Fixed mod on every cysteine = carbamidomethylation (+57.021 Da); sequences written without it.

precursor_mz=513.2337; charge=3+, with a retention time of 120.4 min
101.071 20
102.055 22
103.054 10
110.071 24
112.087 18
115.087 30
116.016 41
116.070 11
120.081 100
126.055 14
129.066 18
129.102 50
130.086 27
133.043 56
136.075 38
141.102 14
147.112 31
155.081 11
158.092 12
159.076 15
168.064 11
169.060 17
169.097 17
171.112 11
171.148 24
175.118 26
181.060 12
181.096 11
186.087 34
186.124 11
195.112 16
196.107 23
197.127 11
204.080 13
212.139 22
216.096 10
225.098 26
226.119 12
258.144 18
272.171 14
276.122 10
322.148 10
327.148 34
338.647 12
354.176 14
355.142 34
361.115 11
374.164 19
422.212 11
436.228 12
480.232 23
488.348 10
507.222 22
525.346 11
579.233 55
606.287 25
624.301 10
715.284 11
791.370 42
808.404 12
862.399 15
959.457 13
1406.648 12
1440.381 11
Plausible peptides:
1. SHPPCPAGQVCAEK [0.99]
Elemental formula: C63H100N20O21S2
Theoretical neutral mass: 1536.6813 Da
Error: -1.3 ppm
Bond coverage: 8 of 13
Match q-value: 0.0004
From protein: Bm4582 (Bm4582, A0A0K0JFB2)
Protein positions: 61-74
Residues the ladder does not order: S1-H2, P4-C5, G8-Q9, C11-E13
Peaks accounted for: 101.071 immonium Q, 102.055 immonium E, 110.071 immonium H, 129.102 y1-H2O, 130.086 y1-NH3, 133.043 immonium C(cam), 147.112 y1, 225.098 b2, 226.119 PAG internal, 258.144 y2-H2O, 322.148 b3, 338.647 b6²⁺, 354.176 PAGQ internal, 355.142 PPC internal, 361.115 CAE internal, 374.164 b7²⁺, 480.232 y9²⁺, 507.222 y4, 579.233 b5, 606.287 y5, 791.370 y7, 862.399 y8, 959.457 y9

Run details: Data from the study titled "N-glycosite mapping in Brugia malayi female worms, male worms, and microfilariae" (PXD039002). The sample comes from Brugia malayi. Sample conditions: material: whole worms; time: adult male; treatment: PNGase F deglycosylation in 18O water; extract: total tryptic peptides (no enrichment). The peptides result from digestion with trypsin. These spectra were measured on Q Exactive.